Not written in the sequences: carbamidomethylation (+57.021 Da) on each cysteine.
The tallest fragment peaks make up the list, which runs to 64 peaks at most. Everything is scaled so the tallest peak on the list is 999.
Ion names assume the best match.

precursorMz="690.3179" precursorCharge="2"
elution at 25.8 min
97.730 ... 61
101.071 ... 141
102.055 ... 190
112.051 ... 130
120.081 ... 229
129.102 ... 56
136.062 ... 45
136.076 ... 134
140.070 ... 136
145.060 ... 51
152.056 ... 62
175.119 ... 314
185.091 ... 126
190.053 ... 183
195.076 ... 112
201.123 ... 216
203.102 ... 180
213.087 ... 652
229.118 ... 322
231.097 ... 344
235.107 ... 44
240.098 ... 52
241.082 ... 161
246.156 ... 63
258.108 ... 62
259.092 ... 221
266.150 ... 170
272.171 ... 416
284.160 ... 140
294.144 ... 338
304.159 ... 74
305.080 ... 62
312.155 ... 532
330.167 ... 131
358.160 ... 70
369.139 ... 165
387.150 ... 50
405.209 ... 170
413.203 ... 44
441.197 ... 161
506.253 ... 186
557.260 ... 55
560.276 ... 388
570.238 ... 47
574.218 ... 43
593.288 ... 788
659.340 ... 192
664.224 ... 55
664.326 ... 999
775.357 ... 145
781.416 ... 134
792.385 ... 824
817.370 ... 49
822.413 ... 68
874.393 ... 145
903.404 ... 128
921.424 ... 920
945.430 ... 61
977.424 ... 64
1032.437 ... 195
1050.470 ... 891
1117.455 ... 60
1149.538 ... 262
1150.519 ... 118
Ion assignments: 175.119 y1 +R, 304.159 y2 +E, 405.209 y3 +T, 506.253 y4 +T, 593.288 y5 +S, 664.326 y6 +A, 792.385 y7 +Q, 921.424 y8 +E, 1050.470 y9 +E, 1149.538 y10 +V, 231.097 b2 +ET, 330.167 b3 +V, 775.357 y7-NH3, 213.087 b2-H2O, 312.155 b3-H2O, 441.197 b4-H2O, 570.238 b5-H2O, 102.055 a1, 203.102 a2, 201.123 int. TV, 229.118 int. VE, 240.098 int. EQ-H2O, 241.082 int. EE-H2O, 258.108 int. EQ, 259.092 int. EE, 358.160 int. VEE, 369.139 int. EEQ-H2O, 387.150 int. EEQ, 101.071 immonium Q
Peptide: ETVEEQASTTER
Probability correct: 99%
Could also be: none
Modifications: none
Molecular formula: C54H90N16O26
Mass error: +0.0 ppm
Share of listed intensity explained: 68%
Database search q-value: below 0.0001
Protein match: Cullin-4B (CUL4B, Q13620)
Taxon: Homo sapiens

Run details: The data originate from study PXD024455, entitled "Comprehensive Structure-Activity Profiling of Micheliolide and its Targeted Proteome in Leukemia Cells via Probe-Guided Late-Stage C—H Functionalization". Organism(s): Homo sapiens. Peptides were generated by digestion with trypsin. Acquired on Q Exactive Plus with HCD.